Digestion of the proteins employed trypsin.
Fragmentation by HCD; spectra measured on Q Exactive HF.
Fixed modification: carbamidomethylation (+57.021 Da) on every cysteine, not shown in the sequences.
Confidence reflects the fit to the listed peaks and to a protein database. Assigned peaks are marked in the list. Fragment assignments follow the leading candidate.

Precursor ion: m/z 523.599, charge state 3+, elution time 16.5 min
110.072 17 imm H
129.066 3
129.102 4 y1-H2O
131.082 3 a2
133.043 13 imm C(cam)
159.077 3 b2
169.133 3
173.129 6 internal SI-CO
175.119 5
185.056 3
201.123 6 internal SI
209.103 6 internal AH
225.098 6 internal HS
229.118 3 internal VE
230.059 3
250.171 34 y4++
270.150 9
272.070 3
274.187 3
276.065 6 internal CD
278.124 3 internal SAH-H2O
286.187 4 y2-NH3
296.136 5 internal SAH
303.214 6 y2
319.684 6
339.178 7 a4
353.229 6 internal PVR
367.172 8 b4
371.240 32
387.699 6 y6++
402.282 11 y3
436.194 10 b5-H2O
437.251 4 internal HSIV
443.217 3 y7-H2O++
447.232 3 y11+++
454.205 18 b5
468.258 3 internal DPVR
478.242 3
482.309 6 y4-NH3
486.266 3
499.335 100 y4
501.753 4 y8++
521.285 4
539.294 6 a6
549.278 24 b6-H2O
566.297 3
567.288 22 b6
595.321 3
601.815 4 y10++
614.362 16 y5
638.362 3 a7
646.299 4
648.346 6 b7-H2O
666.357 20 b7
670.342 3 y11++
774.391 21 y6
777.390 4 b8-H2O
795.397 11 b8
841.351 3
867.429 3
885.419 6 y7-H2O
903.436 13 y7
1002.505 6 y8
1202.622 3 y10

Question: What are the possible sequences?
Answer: ASAHSIVECDPVRK (0.99)